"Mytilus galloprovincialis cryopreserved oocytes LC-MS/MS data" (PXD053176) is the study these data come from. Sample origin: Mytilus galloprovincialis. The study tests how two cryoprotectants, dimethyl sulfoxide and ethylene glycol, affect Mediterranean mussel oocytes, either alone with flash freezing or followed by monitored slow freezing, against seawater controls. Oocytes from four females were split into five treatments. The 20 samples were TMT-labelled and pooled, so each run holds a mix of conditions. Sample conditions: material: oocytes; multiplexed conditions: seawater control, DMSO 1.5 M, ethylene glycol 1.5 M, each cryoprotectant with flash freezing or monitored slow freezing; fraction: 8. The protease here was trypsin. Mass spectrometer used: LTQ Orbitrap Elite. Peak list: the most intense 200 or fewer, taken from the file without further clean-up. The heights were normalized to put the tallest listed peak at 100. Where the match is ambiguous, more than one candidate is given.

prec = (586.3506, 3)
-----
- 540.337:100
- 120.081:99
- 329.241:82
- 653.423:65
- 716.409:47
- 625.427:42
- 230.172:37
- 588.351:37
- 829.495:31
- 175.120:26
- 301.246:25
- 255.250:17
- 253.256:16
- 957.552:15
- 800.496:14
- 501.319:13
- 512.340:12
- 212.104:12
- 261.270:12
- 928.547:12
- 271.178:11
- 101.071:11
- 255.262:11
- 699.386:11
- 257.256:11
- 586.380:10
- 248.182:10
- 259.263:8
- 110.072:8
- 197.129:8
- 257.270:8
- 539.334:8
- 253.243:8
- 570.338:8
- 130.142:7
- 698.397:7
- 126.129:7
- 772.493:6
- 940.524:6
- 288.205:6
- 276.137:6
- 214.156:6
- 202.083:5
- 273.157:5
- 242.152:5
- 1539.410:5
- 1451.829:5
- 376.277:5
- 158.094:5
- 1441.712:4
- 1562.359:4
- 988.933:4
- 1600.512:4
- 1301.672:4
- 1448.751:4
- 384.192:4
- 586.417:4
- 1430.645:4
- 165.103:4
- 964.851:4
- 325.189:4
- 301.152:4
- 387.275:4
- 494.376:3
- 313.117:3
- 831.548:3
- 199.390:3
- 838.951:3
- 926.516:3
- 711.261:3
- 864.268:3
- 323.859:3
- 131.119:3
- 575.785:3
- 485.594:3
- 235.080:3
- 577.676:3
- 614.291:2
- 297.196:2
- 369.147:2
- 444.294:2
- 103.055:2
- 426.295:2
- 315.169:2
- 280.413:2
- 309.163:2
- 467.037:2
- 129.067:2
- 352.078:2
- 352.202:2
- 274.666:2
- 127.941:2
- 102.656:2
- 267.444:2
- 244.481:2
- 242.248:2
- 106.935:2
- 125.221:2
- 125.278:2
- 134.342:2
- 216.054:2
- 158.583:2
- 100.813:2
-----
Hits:
1) (tmt)-VPNLFQIQSGGVLR (prob. 0.99)
Modified residues: a TMT 6/10/11-plex tag on the N-terminus | Theoretical neutral mass: 1756.0198 Da | Error: +5.8 ppm | Intensity explained: 73% | Backbone bonds with an ion: 13 of 13 | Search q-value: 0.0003 | Source protein: Protocadherin Fat 4 (MGAL_10B063064, A0A8B6DLH2) | Location: 1103-1116 | Neutral mass: 1756.030 Da
Peaks accounted for: b3 = 540.337, imm(F) = 120.081, b1 = 329.241, b4 = 653.423, y7 = 716.409, a4 = 625.427, cleaved tag = 230.172, y6 = 588.351, y8 = 829.495, y1 = 175.120, a1 = 301.246, y9 = 957.552, b5 = 800.496, y5 = 501.319, a3 = 512.340, int. PN = 212.104, b6 = 928.547, y2-NH3 = 271.178, imm(Q) = 101.071, y7-NH3 = 699.386, y6-H2O = 570.338, tag reporter = 130.142, y7-H2O = 698.397, tag reporter = 126.129, a5 = 772.493, y9-NH3 = 940.524, y2 = 288.205, int. FQ = 276.137, int. QI-CO = 214.156, int. SGG = 202.083, int. QI = 242.152, b12-H2O = 1451.829, y1-NH3 = 158.094, int. PNL = 325.189, int. SGGV = 301.152, y3 = 387.275, y4 = 444.294, b2 = 426.295